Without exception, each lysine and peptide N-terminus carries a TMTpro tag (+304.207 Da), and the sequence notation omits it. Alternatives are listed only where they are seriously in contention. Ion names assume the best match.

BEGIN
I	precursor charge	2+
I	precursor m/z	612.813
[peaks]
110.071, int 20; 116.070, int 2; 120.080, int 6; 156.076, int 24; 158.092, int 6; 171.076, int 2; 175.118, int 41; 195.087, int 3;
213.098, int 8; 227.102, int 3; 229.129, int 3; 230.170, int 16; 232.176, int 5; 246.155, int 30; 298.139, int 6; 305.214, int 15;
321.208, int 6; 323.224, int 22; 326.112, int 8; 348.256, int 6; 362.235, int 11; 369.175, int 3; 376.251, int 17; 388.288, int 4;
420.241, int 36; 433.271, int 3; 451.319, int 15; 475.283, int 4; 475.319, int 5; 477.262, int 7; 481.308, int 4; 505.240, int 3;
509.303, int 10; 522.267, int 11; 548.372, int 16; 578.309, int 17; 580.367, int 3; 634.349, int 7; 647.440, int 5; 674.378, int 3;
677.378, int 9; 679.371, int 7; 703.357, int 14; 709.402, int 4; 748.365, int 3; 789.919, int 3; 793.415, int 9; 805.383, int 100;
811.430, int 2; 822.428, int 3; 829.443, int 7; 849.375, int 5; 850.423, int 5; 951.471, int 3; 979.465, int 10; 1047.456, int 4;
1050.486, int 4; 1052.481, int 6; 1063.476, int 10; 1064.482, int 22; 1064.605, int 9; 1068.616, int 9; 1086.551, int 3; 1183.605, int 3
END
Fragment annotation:
* 175.118 = y1
* 246.155 = y2
* 522.267 = y4
* 748.365 = y6
* 805.383 = y7
* 420.241 = b1
* 477.262 = b2
* 703.357 = b4
* 850.423 = b5
* 979.465 = b6
* 158.092 = y1-NH3
* 229.129 = y2-NH3
* 505.240 = y4-NH3
* 822.428 = a5
* 951.471 = a6
* 227.102 = internal-PE
* 120.080 = Imm-F
* 305.214 = whole tag
Leading candidate: N(deam)GPEFEAR
Reliability: 0.99
PTMs: deamidation on N1
Monoisotopic mass: 1223.6107 Da
Backbone bonds with an ion: 6 of 7
Residues whose order the peaks leave open: P3-E4

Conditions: Species of origin: Mus musculus. Sample details: strain: C57BL/6J; genotype: wild type; mixed in run: ages 6, 15, 24 and 30 months. The digesting enzyme was trypsin. Instrument used: Orbitrap Fusion Lumos.